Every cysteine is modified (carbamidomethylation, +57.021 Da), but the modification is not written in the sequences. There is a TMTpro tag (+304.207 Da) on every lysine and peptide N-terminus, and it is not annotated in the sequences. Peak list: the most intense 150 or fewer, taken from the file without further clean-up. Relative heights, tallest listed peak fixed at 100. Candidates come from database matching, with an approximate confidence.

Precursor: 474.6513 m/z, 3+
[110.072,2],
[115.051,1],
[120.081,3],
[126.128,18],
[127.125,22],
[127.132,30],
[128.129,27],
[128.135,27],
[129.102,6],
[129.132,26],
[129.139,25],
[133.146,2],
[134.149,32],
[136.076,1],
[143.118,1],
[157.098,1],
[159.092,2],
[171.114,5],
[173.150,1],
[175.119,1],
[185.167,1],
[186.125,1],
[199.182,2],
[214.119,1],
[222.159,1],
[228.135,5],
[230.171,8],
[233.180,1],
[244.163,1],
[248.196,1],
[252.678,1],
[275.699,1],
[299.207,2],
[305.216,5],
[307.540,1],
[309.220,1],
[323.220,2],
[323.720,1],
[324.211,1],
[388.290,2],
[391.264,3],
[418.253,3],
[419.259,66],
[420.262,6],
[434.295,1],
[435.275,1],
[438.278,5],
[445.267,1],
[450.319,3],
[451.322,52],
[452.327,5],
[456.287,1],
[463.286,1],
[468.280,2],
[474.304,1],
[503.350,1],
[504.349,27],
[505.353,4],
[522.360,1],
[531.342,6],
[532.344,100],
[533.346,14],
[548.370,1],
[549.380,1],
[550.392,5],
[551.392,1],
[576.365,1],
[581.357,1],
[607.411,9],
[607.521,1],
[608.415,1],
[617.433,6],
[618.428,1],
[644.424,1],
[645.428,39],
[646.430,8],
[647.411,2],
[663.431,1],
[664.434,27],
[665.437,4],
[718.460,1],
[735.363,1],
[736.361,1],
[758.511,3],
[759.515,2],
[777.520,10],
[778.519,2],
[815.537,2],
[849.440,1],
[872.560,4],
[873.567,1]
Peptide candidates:
  NIILGGVK - 0.99
Modifications: only the fixed ones | Molecular formula: C53[13C]14H118N12[15N]4O16 | Error: +4.1 ppm | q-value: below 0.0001 | Precursor neutral mass: 1420.932 Da | Stretches of unproven order: none
Annotated peaks: 451.322 y1, 550.392 y2, 275.699 y2++, 607.411 y3, 664.434 y4, 777.520 y5, 419.259 b1, 532.344 b2, 645.428 b3, 758.511 b4, 815.537 b5, 872.560 b6, 434.295 y1-NH3, 647.411 y4-NH3, 324.211 y4-NH3++, 391.264 a1, 504.349 a2, 617.433 a3, 115.051 GG internal, 129.102 GV-CO internal, 143.118 LG-CO internal, 157.098 GV internal, 171.114 LG internal, 214.119 GGV internal, 228.135 LGG internal, 305.216 tag ion, 126.128 tag reporter, 127.125 tag reporter, 127.132 tag reporter, 128.129 tag reporter, 128.135 tag reporter, 129.132 tag reporter, 129.139 tag reporter, 133.146 tag reporter, 134.149 tag reporter, 420.262 b1 M+1, 452.327 y1 M+1, 505.353 a2 M+1, 533.346 b2 M+1, 551.392 y2 M+1, 608.415 y3 M+1, 646.430 b3 M+1, 665.437 y4 M+1, 759.515 b4 M+1, 778.519 y5 M+1, 873.567 b6 M+1

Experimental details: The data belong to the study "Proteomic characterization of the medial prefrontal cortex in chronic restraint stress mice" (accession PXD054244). The sample material stems from Mus musculus. Sample details: material: medial prefrontal cortex. The peptides result from digestion with trypsin. Mass spectrometer used: Orbitrap Fusion Lumos.